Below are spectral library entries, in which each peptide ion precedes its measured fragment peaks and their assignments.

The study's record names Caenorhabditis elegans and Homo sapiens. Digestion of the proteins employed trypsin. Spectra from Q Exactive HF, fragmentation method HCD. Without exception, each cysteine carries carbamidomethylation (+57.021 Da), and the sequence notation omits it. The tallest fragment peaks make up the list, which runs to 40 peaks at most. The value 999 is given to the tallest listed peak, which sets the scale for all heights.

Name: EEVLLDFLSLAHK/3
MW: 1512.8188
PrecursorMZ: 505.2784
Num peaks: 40
110.071 336 immonium H
110.609 170
120.081 999 immonium F
129.101 185 y1-H2O
167.054 235
173.129 155
185.164 391
189.102 211
195.076 243
196.642 158
199.179 423
201.121 160
203.090 161
209.103 159
213.159 153
227.174 254
229.116 196
231.097 233 a2
235.107 224
241.081 276 b2-H2O
259.091 219 b2
266.158 170
284.171 351 y2
299.060 195
301.059 307
303.654 868
312.155 203
342.203 196 int EVL
355.209 282 y3
355.683 150
358.165 141 b3
376.183 188
417.107 130
418.991 162
468.294 186 y4
555.327 670 y5
668.402 244 y6
930.498 280 y8
956.436 158
1380.744 140
Assignment confidence: firm, 99%

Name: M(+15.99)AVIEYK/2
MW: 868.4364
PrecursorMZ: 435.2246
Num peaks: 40
70.065 410
72.081 548 immonium V
74.060 999
84.081 374 immonium K-NH3
86.096 335 immonium L/I
102.055 74 immonium E
110.071 50
120.080 100
127.086 219
129.102 657 y1-H2O
130.065 59
130.086 293 y1-NH3
136.076 358 immonium Y
147.113 508 y1
155.081 76 b2-CH4SO
173.092 252
175.119 181
185.165 96 int VI-CO
191.084 462 a2
213.160 91 int VI
219.080 235 b2
226.117 89
226.155 217
243.133 107 int IE
254.149 193 b3-CH4SO
270.144 90
294.182 146
303.636 110
310.176 747 y2
318.148 183 b3
342.203 67 int VIE
367.231 59 b4-CH4SO
416.214 130
421.206 289 y3-H2O
423.222 54
439.217 123 y3
496.279 109 b5-CH4SO
552.302 170 y4
651.370 72 y5
732.383 52
Assignment confidence: firm, 99%